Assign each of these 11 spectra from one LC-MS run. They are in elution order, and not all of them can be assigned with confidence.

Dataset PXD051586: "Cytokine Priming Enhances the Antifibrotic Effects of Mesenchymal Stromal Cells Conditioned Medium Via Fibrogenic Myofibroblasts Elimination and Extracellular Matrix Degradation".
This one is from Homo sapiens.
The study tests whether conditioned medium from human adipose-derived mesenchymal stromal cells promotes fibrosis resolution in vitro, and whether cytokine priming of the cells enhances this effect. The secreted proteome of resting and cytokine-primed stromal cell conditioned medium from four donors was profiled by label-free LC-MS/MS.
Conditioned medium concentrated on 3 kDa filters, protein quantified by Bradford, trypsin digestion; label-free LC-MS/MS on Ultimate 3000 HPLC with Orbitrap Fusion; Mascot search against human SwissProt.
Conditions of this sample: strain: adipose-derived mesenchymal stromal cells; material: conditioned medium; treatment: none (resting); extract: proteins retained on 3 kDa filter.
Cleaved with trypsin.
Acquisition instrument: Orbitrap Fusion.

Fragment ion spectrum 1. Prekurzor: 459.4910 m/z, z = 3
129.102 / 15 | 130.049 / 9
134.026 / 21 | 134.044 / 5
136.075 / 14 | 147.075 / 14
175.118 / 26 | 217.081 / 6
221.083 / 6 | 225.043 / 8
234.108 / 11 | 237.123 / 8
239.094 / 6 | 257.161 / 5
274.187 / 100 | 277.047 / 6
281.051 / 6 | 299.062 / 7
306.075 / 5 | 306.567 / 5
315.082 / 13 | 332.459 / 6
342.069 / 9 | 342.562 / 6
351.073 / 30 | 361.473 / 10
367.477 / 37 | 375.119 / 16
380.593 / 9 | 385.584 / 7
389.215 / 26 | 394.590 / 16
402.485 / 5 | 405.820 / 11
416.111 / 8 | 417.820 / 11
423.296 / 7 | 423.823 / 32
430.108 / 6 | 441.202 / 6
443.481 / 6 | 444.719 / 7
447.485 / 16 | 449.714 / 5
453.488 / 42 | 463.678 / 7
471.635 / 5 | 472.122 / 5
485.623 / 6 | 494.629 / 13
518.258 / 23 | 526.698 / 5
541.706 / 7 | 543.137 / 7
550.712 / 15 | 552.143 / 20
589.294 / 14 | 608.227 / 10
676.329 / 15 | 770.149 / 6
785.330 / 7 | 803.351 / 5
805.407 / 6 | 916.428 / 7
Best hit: C[Carboxymethyl]DSSPDSAEDVR and a calcium ion in place of two protons (+37.947 Da), position not fixed by the fragments
Confidence: 90%
Alternatives: none in contention
Peaks accounted for:
129.102 / 15 (n/a) | 130.049 / 9 (n/a)
134.026 / 21 (a1) | 134.044 / 5 (n/a)
136.075 / 14 (n/a) | 147.075 / 14 (n/a)
175.118 / 26 (y1) | 217.081 / 6 (n/a)
221.083 / 6 (n/a) | 225.043 / 8 (n/a)
234.108 / 11 (n/a) | 237.123 / 8 (n/a)
239.094 / 6 (n/a) | 257.161 / 5 (y2-NH3)
274.187 / 100 (y2) | 277.047 / 6 (b2)
281.051 / 6 (n/a) | 299.062 / 7 (n/a)
306.075 / 5 (n/a) | 306.567 / 5 (n/a)
315.082 / 13 (n/a) | 332.459 / 6 (n/a)
342.069 / 9 (n/a) | 342.562 / 6 (n/a)
351.073 / 30 (n/a) | 361.473 / 10 (n/a)
367.477 / 37 (y10+++) | 375.119 / 16 (n/a)
380.593 / 9 (n/a) | 385.584 / 7 (n/a)
389.215 / 26 (y3) | 394.590 / 16 (n/a)
402.485 / 5 (n/a) | 405.820 / 11 (y11+++)
416.111 / 8 (n/a) | 417.820 / 11 (n/a)
423.296 / 7 (n/a) | 423.823 / 32 (n/a)
430.108 / 6 (n/a) | 441.202 / 6 (n/a)
443.481 / 6 (n/a) | 444.719 / 7 (n/a)
447.485 / 16 (n/a) | 449.714 / 5 (n/a)
453.488 / 42 (parent-H2O+++) | 463.678 / 7 (y8++)
471.635 / 5 (n/a) | 472.122 / 5 (n/a)
485.623 / 6 (n/a) | 494.629 / 13 (n/a)
518.258 / 23 (y4) | 526.698 / 5 (n/a)
541.706 / 7 (y10-H2O++) | 543.137 / 7 (n/a)
550.712 / 15 (y10++) | 552.143 / 20 (n/a)
589.294 / 14 (y5) | 608.227 / 10 (y11++)
676.329 / 15 (y6) | 770.149 / 6 (b7-H2O)
785.330 / 7 (n/a) | 803.351 / 5 (n/a)
805.407 / 6 (n/a) | 916.428 / 7 (n/a)

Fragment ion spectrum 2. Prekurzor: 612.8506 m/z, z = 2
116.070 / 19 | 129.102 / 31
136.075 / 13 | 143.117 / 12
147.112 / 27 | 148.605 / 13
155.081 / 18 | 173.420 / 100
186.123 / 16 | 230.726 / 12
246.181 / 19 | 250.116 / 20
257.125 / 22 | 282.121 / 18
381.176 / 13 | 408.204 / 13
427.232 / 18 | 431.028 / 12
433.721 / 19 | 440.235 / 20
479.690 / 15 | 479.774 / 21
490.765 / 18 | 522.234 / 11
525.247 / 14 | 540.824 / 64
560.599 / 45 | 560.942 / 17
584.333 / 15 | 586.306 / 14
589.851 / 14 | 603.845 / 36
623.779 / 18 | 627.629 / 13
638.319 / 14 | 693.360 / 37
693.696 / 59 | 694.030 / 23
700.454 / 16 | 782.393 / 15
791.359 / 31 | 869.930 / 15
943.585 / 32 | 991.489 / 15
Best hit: GSHGK[Carboxymethyl]IVELVK
Confidence: 75%
Alternatives: none in contention
Peaks accounted for:
116.070 / 19 (n/a) | 129.102 / 31 (y1-H2O)
136.075 / 13 (n/a) | 143.117 / 12 (n/a)
147.112 / 27 (y1) | 148.605 / 13 (n/a)
155.081 / 18 (n/a) | 173.420 / 100 (n/a)
186.123 / 16 (n/a) | 230.726 / 12 (n/a)
246.181 / 19 (y2) | 250.116 / 20 (n/a)
257.125 / 22 (n/a) | 282.121 / 18 (b3)
381.176 / 13 (n/a) | 408.204 / 13 (n/a)
427.232 / 18 (n/a) | 431.028 / 12 (n/a)
433.721 / 19 (b8++) | 440.235 / 20 (n/a)
479.690 / 15 (n/a) | 479.774 / 21 (n/a)
490.765 / 18 (n/a) | 522.234 / 11 (n/a)
525.247 / 14 (b5) | 540.824 / 64 (y9++)
560.599 / 45 (n/a) | 560.942 / 17 (n/a)
584.333 / 15 (y10++) | 586.306 / 14 (n/a)
589.851 / 14 (n/a) | 603.845 / 36 (parent-H2O++)
623.779 / 18 (n/a) | 627.629 / 13 (n/a)
638.319 / 14 (b6) | 693.360 / 37 (n/a)
693.696 / 59 (n/a) | 694.030 / 23 (n/a)
700.454 / 16 (y6) | 782.393 / 15 (n/a)
791.359 / 31 (n/a) | 869.930 / 15 (n/a)
943.585 / 32 (y8) | 991.489 / 15 (n/a)

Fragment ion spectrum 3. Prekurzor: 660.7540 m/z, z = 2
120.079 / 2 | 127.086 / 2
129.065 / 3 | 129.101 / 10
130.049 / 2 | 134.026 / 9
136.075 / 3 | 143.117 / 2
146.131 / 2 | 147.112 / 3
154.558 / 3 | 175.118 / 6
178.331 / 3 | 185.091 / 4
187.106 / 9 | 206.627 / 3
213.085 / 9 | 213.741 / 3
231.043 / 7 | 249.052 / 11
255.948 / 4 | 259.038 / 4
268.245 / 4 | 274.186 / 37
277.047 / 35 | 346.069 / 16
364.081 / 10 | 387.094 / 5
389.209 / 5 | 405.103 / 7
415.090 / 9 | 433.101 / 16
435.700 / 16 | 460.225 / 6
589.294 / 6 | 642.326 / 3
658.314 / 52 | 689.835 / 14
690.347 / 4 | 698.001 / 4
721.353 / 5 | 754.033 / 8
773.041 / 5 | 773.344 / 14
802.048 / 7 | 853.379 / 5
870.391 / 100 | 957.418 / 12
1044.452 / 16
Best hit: C[Carboxymethyl]DSSPDS[Dehydrated]AEDVR
Confidence: 80%
Alternatives: C[Carboxymethyl]DSSPDSAE[Dehydrated]DVR (prob. 5%)
Too few site-determining ions to place the modification firmly.
Peaks accounted for for the first candidate:
120.079 / 2 (n/a) | 127.086 / 2 (n/a)
129.065 / 3 (n/a) | 129.101 / 10 (n/a)
130.049 / 2 (n/a) | 134.026 / 9 (a1)
136.075 / 3 (n/a) | 143.117 / 2 (n/a)
146.131 / 2 (n/a) | 147.112 / 3 (n/a)
154.558 / 3 (n/a) | 175.118 / 6 (y1)
178.331 / 3 (n/a) | 185.091 / 4 (SP internal)
187.106 / 9 (n/a) | 206.627 / 3 (n/a)
213.085 / 9 (PD internal) | 213.741 / 3 (n/a)
231.043 / 7 (n/a) | 249.052 / 11 (a2)
255.948 / 4 (n/a) | 259.038 / 4 (b2-H2O)
268.245 / 4 (n/a) | 274.186 / 37 (y2)
277.047 / 35 (b2) | 346.069 / 16 (b3-H2O)
364.081 / 10 (b3) | 387.094 / 5 (n/a)
389.209 / 5 (y3) | 405.103 / 7 (n/a)
415.090 / 9 (n/a) | 433.101 / 16 (b4-H2O)
435.700 / 16 (y8++) | 460.225 / 6 (n/a)
589.294 / 6 (y5) | 642.326 / 3 (n/a)
658.314 / 52 (y6) | 689.835 / 14 (n/a)
690.347 / 4 (n/a) | 698.001 / 4 (n/a)
721.353 / 5 (n/a) | 754.033 / 8 (n/a)
773.041 / 5 (n/a) | 773.344 / 14 (y7)
802.048 / 7 (n/a) | 853.379 / 5 (y8-NH3)
870.391 / 100 (y8) | 957.418 / 12 (y9)
1044.452 / 16 (y10)

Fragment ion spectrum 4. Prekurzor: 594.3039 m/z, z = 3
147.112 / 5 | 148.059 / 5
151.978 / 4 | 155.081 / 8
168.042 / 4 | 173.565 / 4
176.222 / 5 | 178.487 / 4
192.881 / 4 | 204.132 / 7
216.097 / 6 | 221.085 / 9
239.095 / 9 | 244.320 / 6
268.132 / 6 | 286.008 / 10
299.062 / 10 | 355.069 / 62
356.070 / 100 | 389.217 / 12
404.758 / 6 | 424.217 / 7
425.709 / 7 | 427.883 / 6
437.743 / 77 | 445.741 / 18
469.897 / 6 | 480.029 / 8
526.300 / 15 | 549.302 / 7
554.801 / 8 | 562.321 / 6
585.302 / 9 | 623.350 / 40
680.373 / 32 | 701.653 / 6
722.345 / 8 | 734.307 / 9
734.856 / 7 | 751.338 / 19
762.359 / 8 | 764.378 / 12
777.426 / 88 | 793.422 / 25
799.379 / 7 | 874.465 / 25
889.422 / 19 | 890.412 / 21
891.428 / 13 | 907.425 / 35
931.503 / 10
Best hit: VGPP[Oxidation]GPSGNAGPPGPPGPAGK
Confidence: 70%
Alternatives: none in contention
Peaks accounted for:
147.112 / 5 (y1) | 148.059 / 5 (n/a)
151.978 / 4 (n/a) | 155.081 / 8 (GP internal)
168.042 / 4 (n/a) | 173.565 / 4 (n/a)
176.222 / 5 (n/a) | 178.487 / 4 (n/a)
192.881 / 4 (n/a) | 204.132 / 7 (y2)
216.097 / 6 (n/a) | 221.085 / 9 (n/a)
239.095 / 9 (n/a) | 244.320 / 6 (n/a)
268.132 / 6 (n/a) | 286.008 / 10 (n/a)
299.062 / 10 (n/a) | 355.069 / 62 (n/a)
356.070 / 100 (n/a) | 389.217 / 12 (y9++)
404.758 / 6 (n/a) | 424.217 / 7 (b5)
425.709 / 7 (n/a) | 427.883 / 6 (n/a)
437.743 / 77 (y10++) | 445.741 / 18 (n/a)
469.897 / 6 (n/a) | 480.029 / 8 (n/a)
526.300 / 15 (y6) | 549.302 / 7 (n/a)
554.801 / 8 (n/a) | 562.321 / 6 (n/a)
585.302 / 9 (n/a) | 623.350 / 40 (y7)
680.373 / 32 (y8) | 701.653 / 6 (n/a)
722.345 / 8 (n/a) | 734.307 / 9 (n/a)
734.856 / 7 (n/a) | 751.338 / 19 (n/a)
762.359 / 8 (n/a) | 764.378 / 12 (y18++)
777.426 / 88 (y9) | 793.422 / 25 (n/a)
799.379 / 7 (n/a) | 874.465 / 25 (y10)
889.422 / 19 (b11-H2O) | 890.412 / 21 (b11-NH3)
891.428 / 13 (n/a) | 907.425 / 35 (b11)
931.503 / 10 (y11)

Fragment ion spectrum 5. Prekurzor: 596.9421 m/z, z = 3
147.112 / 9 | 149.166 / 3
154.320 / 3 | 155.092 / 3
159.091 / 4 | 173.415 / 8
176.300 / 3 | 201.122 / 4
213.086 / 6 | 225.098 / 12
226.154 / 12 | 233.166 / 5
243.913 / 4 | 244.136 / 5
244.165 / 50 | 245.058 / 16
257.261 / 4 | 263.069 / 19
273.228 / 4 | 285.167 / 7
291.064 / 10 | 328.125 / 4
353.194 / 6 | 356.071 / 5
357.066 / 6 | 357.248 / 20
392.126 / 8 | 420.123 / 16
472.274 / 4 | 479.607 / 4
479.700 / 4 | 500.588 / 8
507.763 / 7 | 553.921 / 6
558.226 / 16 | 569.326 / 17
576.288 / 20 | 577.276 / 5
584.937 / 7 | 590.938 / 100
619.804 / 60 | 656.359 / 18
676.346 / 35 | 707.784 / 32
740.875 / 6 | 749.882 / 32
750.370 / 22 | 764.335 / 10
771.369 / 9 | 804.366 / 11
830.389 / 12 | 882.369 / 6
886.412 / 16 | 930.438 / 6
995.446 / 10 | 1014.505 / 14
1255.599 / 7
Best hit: EC[Carboxymethyl]FLSHKDDSPDLPK
Confidence: 99%
Alternatives: none in contention
Monoisotopic mass: 1787.8036 Da | Error: +0.5 ppm | Intensity explained: 74% | Cleavages seen: 13 of 14 | Protein: Albumin (ALB, P02769) | Position in protein: 124-138 | Species: Bos taurus
Peaks accounted for:
147.112 / 9 (y1) | 149.166 / 3 (n/a)
154.320 / 3 (n/a) | 155.092 / 3 (n/a)
159.091 / 4 (n/a) | 173.415 / 8 (n/a)
176.300 / 3 (n/a) | 201.122 / 4 (LS internal)
213.086 / 6 (PD internal) | 225.098 / 12 (SH internal)
226.154 / 12 (y2-H2O) | 233.166 / 5 (n/a)
243.913 / 4 (n/a) | 244.136 / 5 (n/a)
244.165 / 50 (y2) | 245.058 / 16 (n/a)
257.261 / 4 (n/a) | 263.069 / 19 (a2)
273.228 / 4 (n/a) | 285.167 / 7 (y5++)
291.064 / 10 (b2) | 328.125 / 4 (n/a)
353.194 / 6 (SHK internal) | 356.071 / 5 (n/a)
357.066 / 6 (n/a) | 357.248 / 20 (y3)
392.126 / 8 (n/a) | 420.123 / 16 (b3-H2O)
472.274 / 4 (y4) | 479.607 / 4 (n/a)
479.700 / 4 (n/a) | 500.588 / 8 (n/a)
507.763 / 7 (y9++) | 553.921 / 6 (n/a)
558.226 / 16 (b9-H2O++) | 569.326 / 17 (y5)
576.288 / 20 (y10++) | 577.276 / 5 (n/a)
584.937 / 7 (n/a) | 590.938 / 100 (parent-H2O+++)
619.804 / 60 (y11++) | 656.359 / 18 (y6)
676.346 / 35 (y12++) | 707.784 / 32 (b12-H2O++)
740.875 / 6 (y13-H2O++) | 749.882 / 32 (y13++)
750.370 / 22 (n/a) | 764.335 / 10 (n/a)
771.369 / 9 (n/a) | 804.366 / 11 (n/a)
830.389 / 12 (y14++) | 882.369 / 6 (n/a)
886.412 / 16 (y8) | 930.438 / 6 (n/a)
995.446 / 10 (n/a) | 1014.505 / 14 (y9)
1255.599 / 7 (n/a)

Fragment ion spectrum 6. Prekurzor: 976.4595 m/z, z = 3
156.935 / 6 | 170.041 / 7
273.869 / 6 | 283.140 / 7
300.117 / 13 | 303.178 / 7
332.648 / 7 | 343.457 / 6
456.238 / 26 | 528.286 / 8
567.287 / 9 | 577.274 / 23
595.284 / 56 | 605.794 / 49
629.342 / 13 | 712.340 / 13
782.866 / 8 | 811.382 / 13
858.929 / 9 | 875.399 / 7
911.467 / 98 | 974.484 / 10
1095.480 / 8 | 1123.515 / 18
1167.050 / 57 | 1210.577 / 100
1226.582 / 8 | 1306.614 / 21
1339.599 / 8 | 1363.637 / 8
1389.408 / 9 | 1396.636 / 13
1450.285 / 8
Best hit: GPP[Oxidation]GAAGAPGPQGFQGPAGEP[Oxidation]GEPGQTGPAGAR
Confidence: 35%
Alternatives: none in contention
Peaks accounted for:
156.935 / 6 (n/a) | 170.041 / 7 (n/a)
273.869 / 6 (n/a) | 283.140 / 7 (GPQ internal)
300.117 / 13 (GEP[Oxidation] internal) | 303.178 / 7 (y3)
332.648 / 7 (n/a) | 343.457 / 6 (n/a)
456.238 / 26 (y10++) | 528.286 / 8 (y6)
567.287 / 9 (a8) | 577.274 / 23 (b8-H2O)
595.284 / 56 (b8) | 605.794 / 49 (y13++)
629.342 / 13 (y7) | 712.340 / 13 (n/a)
782.866 / 8 (y17++) | 811.382 / 13 (y18++)
858.929 / 9 (n/a) | 875.399 / 7 (y19++)
911.467 / 98 (y10) | 974.484 / 10 (n/a)
1095.480 / 8 (n/a) | 1123.515 / 18 (n/a)
1167.050 / 57 (y25++) | 1210.577 / 100 (y13)
1226.582 / 8 (n/a) | 1306.614 / 21 (b15)
1339.599 / 8 (n/a) | 1363.637 / 8 (b16)
1389.408 / 9 (n/a) | 1396.636 / 13 (y15)
1450.285 / 8 (n/a)

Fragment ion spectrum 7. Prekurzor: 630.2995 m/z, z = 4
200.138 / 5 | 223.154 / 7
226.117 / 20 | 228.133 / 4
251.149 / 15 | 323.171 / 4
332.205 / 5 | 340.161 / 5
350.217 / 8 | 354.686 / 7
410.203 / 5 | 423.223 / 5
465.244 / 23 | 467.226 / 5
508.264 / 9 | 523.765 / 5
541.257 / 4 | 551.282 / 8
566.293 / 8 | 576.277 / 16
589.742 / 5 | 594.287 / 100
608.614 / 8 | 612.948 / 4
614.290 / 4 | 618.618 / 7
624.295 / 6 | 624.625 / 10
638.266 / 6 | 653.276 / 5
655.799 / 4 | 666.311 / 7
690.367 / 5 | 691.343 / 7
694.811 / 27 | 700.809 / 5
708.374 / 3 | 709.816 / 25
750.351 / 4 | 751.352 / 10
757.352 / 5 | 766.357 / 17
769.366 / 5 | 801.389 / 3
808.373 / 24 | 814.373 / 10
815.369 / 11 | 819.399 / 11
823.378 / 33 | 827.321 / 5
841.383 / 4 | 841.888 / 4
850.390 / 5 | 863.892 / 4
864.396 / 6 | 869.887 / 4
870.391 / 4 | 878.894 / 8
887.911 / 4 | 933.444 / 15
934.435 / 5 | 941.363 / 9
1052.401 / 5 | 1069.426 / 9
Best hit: HLVDEPQNLIK[Hex]QNC[Carboxymethyl]DQFEK
Confidence: 85%
Alternatives: none in contention
Monoisotopic mass: 2517.1693 Da | Error: -0.2 ppm | Intensity explained: 52% | Cleavages seen: 14 of 18 | Protein: Albumin (ALB, P02769) | Position in protein: 402-420 | Species: Bos taurus
Peaks accounted for:
200.138 / 5 (NL-CO internal) | 223.154 / 7 (a2)
226.117 / 20 (PQ internal) | 228.133 / 4 (NL internal)
251.149 / 15 (b2) | 323.171 / 4 (n/a)
332.205 / 5 (b3-H2O) | 340.161 / 5 (PQN internal)
350.217 / 8 (b3) | 354.686 / 7 (n/a)
410.203 / 5 (b7++) | 423.223 / 5 (y3)
465.244 / 23 (b4) | 467.226 / 5 (b8++)
508.264 / 9 (n/a) | 523.765 / 5 (b9++)
541.257 / 4 (n/a) | 551.282 / 8 (y4)
566.293 / 8 (a5) | 576.277 / 16 (b5-H2O)
589.742 / 5 (n/a) | 594.287 / 100 (b5)
608.614 / 8 (n/a) | 612.948 / 4 (n/a)
614.290 / 4 (n/a) | 618.618 / 7 (n/a)
624.295 / 6 (n/a) | 624.625 / 10 (n/a)
638.266 / 6 (n/a) | 653.276 / 5 (n/a)
655.799 / 4 (n/a) | 666.311 / 7 (y5)
690.367 / 5 (n/a) | 691.343 / 7 (b6)
694.811 / 27 (n/a) | 700.809 / 5 (n/a)
708.374 / 3 (n/a) | 709.816 / 25 (n/a)
750.351 / 4 (n/a) | 751.352 / 10 (n/a)
757.352 / 5 (n/a) | 766.357 / 17 (n/a)
769.366 / 5 (n/a) | 801.389 / 3 (b7-H2O)
808.373 / 24 (n/a) | 814.373 / 10 (n/a)
815.369 / 11 (n/a) | 819.399 / 11 (b7)
823.378 / 33 (n/a) | 827.321 / 5 (y6)
841.383 / 4 (y12-H2O++) | 841.888 / 4 (y12-NH3++)
850.390 / 5 (y12++) | 863.892 / 4 (n/a)
864.396 / 6 (n/a) | 869.887 / 4 (n/a)
870.391 / 4 (n/a) | 878.894 / 8 (n/a)
887.911 / 4 (n/a) | 933.444 / 15 (b8)
934.435 / 5 (n/a) | 941.363 / 9 (y7)
1052.401 / 5 (y8-NH3) | 1069.426 / 9 (y8)

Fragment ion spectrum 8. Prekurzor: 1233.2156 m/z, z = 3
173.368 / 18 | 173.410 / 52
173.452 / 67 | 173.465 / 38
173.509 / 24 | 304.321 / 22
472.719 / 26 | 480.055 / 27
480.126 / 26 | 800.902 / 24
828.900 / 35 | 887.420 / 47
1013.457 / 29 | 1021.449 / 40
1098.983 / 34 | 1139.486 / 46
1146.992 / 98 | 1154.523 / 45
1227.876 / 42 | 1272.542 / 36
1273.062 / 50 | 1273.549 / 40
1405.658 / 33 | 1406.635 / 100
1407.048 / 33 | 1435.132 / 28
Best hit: GPQGHQGPAGPP[Oxidation]GPPGPPGPP[Oxidation]GVSGGGYDFGYDGDFYR
Confidence: 30%
Alternatives: none in contention
Peaks accounted for:
173.368 / 18 (n/a) | 173.410 / 52 (n/a)
173.452 / 67 (n/a) | 173.465 / 38 (n/a)
173.509 / 24 (n/a) | 304.321 / 22 (n/a)
472.719 / 26 (n/a) | 480.055 / 27 (n/a)
480.126 / 26 (n/a) | 800.902 / 24 (n/a)
828.900 / 35 (b19++) | 887.420 / 47 (b10)
1013.457 / 29 (n/a) | 1021.449 / 40 (y19++)
1098.983 / 34 (n/a) | 1139.486 / 46 (y9)
1146.992 / 98 (y22++) | 1154.523 / 45 (b13)
1227.876 / 42 (n/a) | 1272.542 / 36 (y25++)
1273.062 / 50 (n/a) | 1273.549 / 40 (n/a)
1405.658 / 33 (b16) | 1406.635 / 100 (n/a)
1407.048 / 33 (n/a) | 1435.132 / 28 (n/a)

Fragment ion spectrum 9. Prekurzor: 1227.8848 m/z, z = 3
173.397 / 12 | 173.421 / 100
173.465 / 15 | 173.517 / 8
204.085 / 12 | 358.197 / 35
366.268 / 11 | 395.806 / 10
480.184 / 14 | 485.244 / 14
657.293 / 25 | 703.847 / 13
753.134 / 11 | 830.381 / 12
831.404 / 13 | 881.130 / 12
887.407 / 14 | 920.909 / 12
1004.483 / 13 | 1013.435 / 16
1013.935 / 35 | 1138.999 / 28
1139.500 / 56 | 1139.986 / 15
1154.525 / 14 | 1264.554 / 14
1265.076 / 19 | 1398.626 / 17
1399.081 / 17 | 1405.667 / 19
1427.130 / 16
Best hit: GPQGHQGPAGPP[Oxidation]GPPGPPGPPGVSGGGYDFGYDGDFYR
Confidence: 35%
Alternatives: none in contention
Peaks accounted for:
173.397 / 12 (n/a) | 173.421 / 100 (n/a)
173.465 / 15 (n/a) | 173.517 / 8 (n/a)
204.085 / 12 (n/a) | 358.197 / 35 (n/a)
366.268 / 11 (n/a) | 395.806 / 10 (n/a)
480.184 / 14 (n/a) | 485.244 / 14 (y3)
657.293 / 25 (y5) | 703.847 / 13 (n/a)
753.134 / 11 (n/a) | 830.381 / 12 (b9)
831.404 / 13 (n/a) | 881.130 / 12 (n/a)
887.407 / 14 (b10) | 920.909 / 12 (n/a)
1004.483 / 13 (n/a) | 1013.435 / 16 (y19++)
1013.935 / 35 (y19++ M+1) | 1138.999 / 28 (y22++)
1139.500 / 56 (y9) | 1139.986 / 15 (n/a)
1154.525 / 14 (b13) | 1264.554 / 14 (y25++)
1265.076 / 19 (n/a) | 1398.626 / 17 (n/a)
1399.081 / 17 (n/a) | 1405.667 / 19 (b16)
1427.130 / 16 (n/a)

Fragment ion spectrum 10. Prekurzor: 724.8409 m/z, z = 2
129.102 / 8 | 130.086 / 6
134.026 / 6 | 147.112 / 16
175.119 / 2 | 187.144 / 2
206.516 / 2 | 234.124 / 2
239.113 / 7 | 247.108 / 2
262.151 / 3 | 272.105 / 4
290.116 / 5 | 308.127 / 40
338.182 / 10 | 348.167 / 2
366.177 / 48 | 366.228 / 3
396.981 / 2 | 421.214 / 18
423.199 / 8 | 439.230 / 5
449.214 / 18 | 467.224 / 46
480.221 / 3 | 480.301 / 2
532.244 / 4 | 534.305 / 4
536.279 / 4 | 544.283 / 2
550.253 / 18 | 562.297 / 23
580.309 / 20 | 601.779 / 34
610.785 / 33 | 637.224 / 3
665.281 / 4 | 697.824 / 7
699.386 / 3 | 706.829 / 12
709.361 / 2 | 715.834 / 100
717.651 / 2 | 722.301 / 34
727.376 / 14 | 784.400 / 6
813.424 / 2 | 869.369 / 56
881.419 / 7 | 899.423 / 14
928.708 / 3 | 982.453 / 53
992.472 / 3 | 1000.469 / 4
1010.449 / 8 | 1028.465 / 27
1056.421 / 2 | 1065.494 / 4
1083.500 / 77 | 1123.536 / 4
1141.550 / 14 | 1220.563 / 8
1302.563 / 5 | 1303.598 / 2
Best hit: [Formyl]-SLHTLFGDELC[Carboxymethyl]K
Confidence: 70%
Alternatives: S[Formyl]LHTLFGDELC[Carboxymethyl]K (prob. 20%)
Too few site-determining ions to place the modification firmly.
Protein: Albumin (ALB, P02769) | Position in protein: 89-100 | Species: Bos taurus
Peaks accounted for for the first candidate:
129.102 / 8 (y1-H2O) | 130.086 / 6 (y1-NH3)
134.026 / 6 (n/a) | 147.112 / 16 (y1)
175.119 / 2 (n/a) | 187.144 / 2 (n/a)
206.516 / 2 (n/a) | 234.124 / 2 (n/a)
239.113 / 7 (HT internal) | 247.108 / 2 (n/a)
262.151 / 3 (n/a) | 272.105 / 4 (n/a)
290.116 / 5 (y2-H2O) | 308.127 / 40 (y2)
338.182 / 10 (a3) | 348.167 / 2 (b3-H2O)
366.177 / 48 (b3) | 366.228 / 3 (n/a)
396.981 / 2 (n/a) | 421.214 / 18 (y3)
423.199 / 8 (n/a) | 439.230 / 5 (a4)
449.214 / 18 (b4-H2O) | 467.224 / 46 (b4)
480.221 / 3 (n/a) | 480.301 / 2 (n/a)
532.244 / 4 (y4-H2O) | 534.305 / 4 (n/a)
536.279 / 4 (n/a) | 544.283 / 2 (n/a)
550.253 / 18 (y4) | 562.297 / 23 (b5-H2O)
580.309 / 20 (b5) | 601.779 / 34 (y10-H2O++)
610.785 / 33 (y10++) | 637.224 / 3 (n/a)
665.281 / 4 (y5) | 697.824 / 7 (n/a)
699.386 / 3 (a6) | 706.829 / 12 (n/a)
709.361 / 2 (b6-H2O) | 715.834 / 100 (parent-H2O++)
717.651 / 2 (n/a) | 722.301 / 34 (y6)
727.376 / 14 (b6) | 784.400 / 6 (b7)
813.424 / 2 (n/a) | 869.369 / 56 (y7)
881.419 / 7 (b8-H2O) | 899.423 / 14 (b8)
928.708 / 3 (n/a) | 982.453 / 53 (y8)
992.472 / 3 (n/a) | 1000.469 / 4 (a9)
1010.449 / 8 (b9-H2O) | 1028.465 / 27 (b9)
1056.421 / 2 (n/a) | 1065.494 / 4 (y9-H2O)
1083.500 / 77 (y9) | 1123.536 / 4 (b10-H2O)
1141.550 / 14 (b10) | 1220.563 / 8 (y10)
1302.563 / 5 (b11) | 1303.598 / 2 (n/a)

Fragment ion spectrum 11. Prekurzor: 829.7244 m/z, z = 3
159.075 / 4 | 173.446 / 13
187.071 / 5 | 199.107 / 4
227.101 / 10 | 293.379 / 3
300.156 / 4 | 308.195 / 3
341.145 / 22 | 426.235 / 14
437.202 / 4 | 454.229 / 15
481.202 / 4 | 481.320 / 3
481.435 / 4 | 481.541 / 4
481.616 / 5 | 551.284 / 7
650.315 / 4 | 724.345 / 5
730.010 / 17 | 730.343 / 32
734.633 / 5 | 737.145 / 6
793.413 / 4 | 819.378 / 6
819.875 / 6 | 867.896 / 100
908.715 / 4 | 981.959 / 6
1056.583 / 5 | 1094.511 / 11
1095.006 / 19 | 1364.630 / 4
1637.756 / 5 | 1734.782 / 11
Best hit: DAIPENLPPLT[Formyl]ADFAEDKDVC[Carboxymethyl]K
Confidence: 35%
Alternatives: none in contention
Peaks accounted for:
159.075 / 4 (a2) | 173.446 / 13 (n/a)
187.071 / 5 (b2) | 199.107 / 4 (n/a)
227.101 / 10 (n/a) | 293.379 / 3 (n/a)
300.156 / 4 (b3) | 308.195 / 3 (LPP internal)
341.145 / 22 (PEN internal) | 426.235 / 14 (n/a)
437.202 / 4 (n/a) | 454.229 / 15 (IPEN internal)
481.202 / 4 (n/a) | 481.320 / 3 (n/a)
481.435 / 4 (n/a) | 481.541 / 4 (n/a)
481.616 / 5 (n/a) | 551.284 / 7 (PENLP internal)
650.315 / 4 (y5) | 724.345 / 5 (n/a)
730.010 / 17 (y19+++) | 730.343 / 32 (y19+++ M+1)
734.633 / 5 (n/a) | 737.145 / 6 (n/a)
793.413 / 4 (n/a) | 819.378 / 6 (y14++)
819.875 / 6 (y14++ M+1) | 867.896 / 100 (y15++)
908.715 / 4 (n/a) | 981.959 / 6 (n/a)
1056.583 / 5 (n/a) | 1094.511 / 11 (y19++)
1095.006 / 19 (y19++ M+1) | 1364.630 / 4 (n/a)
1637.756 / 5 (y14) | 1734.782 / 11 (y15)